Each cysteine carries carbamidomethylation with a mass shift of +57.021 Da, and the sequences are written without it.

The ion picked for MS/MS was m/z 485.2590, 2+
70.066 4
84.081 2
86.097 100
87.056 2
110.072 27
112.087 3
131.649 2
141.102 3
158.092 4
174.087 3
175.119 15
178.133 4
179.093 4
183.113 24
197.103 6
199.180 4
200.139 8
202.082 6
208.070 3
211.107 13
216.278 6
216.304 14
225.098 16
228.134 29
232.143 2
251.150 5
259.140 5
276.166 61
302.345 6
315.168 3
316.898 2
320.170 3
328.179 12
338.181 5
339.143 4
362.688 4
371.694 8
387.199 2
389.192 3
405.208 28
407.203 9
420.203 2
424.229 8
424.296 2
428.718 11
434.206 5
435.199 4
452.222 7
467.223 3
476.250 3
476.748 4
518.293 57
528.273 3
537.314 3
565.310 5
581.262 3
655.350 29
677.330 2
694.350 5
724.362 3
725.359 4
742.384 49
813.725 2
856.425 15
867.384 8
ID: LNSHLETR
Reliability: confident
Runners-up: none close
Mods: none
Chemical formula: C40H68N14O14
Calculated mass: 968.5039 Da
Explained intensity: 84%
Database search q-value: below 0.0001
Observed mass: 968.503 Da
Assigned peaks:
86.097: immonium L/I
87.056: immonium N
110.072: immonium H
112.087: immonium R-NH3
158.092: y1-NH3
174.087: internal-NS-CO
175.119: y1
197.103: internal-SH-CO
200.139: a2
202.082: internal-NS
211.107: b2-NH3
225.098: internal-SH
228.134: b2
251.150: internal-HL
259.140: y2-NH3
276.166: y2
315.168: b3
320.170: internal-SHL-H2O
328.179: y5++
338.181: internal-SHL
339.143: internal-NSH
362.688: y6-H2O++
371.694: y6++
387.199: y3-H2O
389.192: b7-H2O++
405.208: y3
420.203: y7-NH3++
424.229: a4
428.718: y7++
435.199: b4-NH3
452.222: b4
467.223: internal-SHLE
476.250: prec-H2O++
476.748: prec-NH3++
518.293: y4
537.314: a5
565.310: b5
655.350: y5
677.330: b6-NH3
694.350: b6
725.359: y6-NH3
742.384: y6
856.425: y7

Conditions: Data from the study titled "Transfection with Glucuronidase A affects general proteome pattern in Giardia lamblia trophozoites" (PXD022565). The sample was obtained from Giardia duodenalis assemblage B. The enzyme used for digestion was trypsin. Instrument used: Q Exactive HF. Fragmentation used: HCD.